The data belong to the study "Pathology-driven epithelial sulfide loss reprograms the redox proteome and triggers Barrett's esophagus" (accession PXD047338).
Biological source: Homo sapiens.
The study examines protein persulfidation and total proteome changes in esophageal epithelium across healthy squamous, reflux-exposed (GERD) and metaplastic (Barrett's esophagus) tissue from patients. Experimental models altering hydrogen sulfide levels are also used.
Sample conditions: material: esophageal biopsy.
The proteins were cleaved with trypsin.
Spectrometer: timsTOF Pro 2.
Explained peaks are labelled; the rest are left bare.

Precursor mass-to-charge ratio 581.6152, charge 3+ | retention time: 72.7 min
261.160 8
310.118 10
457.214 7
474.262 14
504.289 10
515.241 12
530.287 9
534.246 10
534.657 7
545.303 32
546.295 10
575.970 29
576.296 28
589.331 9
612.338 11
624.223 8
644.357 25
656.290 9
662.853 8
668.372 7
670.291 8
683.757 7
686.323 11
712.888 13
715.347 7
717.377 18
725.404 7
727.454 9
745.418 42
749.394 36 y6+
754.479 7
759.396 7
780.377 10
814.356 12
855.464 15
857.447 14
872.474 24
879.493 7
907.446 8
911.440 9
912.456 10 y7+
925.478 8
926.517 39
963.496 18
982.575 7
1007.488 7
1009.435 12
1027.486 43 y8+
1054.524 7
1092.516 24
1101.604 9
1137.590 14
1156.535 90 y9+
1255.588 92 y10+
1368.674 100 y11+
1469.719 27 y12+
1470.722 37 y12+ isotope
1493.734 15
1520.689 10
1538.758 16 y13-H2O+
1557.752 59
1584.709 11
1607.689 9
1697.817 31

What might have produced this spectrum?
WSTLVEDYGM[Oxidation]ELRK, very high

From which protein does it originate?
26S proteasome non-ATPase regulatory subunit 12 (PSMD12, O00232), residues 317 to 330.